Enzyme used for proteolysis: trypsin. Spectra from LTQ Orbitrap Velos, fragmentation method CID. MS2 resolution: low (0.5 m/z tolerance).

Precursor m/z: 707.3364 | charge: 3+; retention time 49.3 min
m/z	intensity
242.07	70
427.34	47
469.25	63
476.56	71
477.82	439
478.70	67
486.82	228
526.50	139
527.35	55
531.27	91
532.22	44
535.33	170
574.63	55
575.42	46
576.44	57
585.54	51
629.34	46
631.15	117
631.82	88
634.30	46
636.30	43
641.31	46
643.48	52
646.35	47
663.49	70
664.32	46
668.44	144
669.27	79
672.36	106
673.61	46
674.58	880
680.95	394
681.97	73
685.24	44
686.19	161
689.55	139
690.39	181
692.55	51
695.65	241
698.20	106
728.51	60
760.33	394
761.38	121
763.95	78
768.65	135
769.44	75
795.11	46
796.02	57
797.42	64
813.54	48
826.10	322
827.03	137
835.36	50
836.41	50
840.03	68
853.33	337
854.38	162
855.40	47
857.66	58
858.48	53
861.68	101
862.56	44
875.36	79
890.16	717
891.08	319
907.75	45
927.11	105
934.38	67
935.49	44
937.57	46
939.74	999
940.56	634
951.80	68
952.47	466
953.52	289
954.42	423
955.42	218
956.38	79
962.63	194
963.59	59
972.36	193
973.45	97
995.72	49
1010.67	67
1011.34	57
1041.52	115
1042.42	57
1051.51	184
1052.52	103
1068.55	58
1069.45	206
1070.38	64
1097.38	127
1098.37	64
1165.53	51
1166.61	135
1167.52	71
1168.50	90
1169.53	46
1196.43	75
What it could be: {"VPAGTTYYVVN(-nh3)PDNDENLR": "90%"}
Formula: C93H138N24O33
Calculated monoisotopic mass: 2118.9858 Da
Neutral mass: 2118.987 Da
Stretches of unproven order: V1-P2, G4-T6, E16-R19
Peak labels:
ion	m/z
b9	952.47
y6	760.33
b13²⁺	680.95
b8	853.33
b9 isotope	953.52
y8²⁺	486.82
y9	1069.45
y17²⁺	962.63
y8	972.36
b10	1051.51
b7	690.39
y9²⁺	535.33
b8 isotope	854.38
b10²⁺	526.50
y6 isotope	761.38
b7-H2O	672.36
y16²⁺	927.11
b10 isotope	1052.52
y4	531.27
y10	1168.50
y7	875.36
y13²⁺	797.42
y9 isotope	1070.38
b8-H2O	835.36
y5	646.35
y11²⁺	634.30
y10 isotope	1169.53